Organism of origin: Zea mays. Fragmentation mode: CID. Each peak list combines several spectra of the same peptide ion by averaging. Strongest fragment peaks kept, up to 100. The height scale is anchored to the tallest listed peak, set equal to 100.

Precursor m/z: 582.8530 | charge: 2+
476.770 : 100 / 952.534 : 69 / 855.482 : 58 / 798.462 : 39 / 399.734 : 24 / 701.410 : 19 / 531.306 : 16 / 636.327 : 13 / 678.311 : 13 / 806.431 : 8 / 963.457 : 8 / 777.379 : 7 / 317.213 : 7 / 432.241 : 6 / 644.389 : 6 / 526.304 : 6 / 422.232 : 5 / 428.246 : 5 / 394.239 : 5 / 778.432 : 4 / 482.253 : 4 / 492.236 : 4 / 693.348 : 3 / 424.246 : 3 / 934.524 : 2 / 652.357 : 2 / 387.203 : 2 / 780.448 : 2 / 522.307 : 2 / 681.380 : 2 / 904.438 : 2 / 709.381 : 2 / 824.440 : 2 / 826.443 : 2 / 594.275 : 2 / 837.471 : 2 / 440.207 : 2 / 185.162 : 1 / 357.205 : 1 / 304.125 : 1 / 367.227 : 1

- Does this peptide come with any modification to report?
  No, nothing to report.

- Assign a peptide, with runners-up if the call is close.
  IVPGPGIVDGLK, 0.99

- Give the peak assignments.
  185.162 = a2 | 317.213 = y3 | 367.227 = b4 | 399.734 = y8²⁺ | 422.232 = internal-PGPGI | 428.246 = y9²⁺ | 432.241 = y4 | 476.770 = y10²⁺ | 482.253 = internal-PGIVD | 526.304 = y11²⁺ | 531.306 = y5 | 644.389 = y6 | 701.410 = y7 | 780.448 = y8-H2O | 798.462 = y8 | 837.471 = y9-H2O | 855.482 = y9 | 934.524 = y10-H2O | 952.534 = y10

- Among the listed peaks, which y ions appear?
  y3, y4, y5, y6, y7, y8, y9, y10 and y11.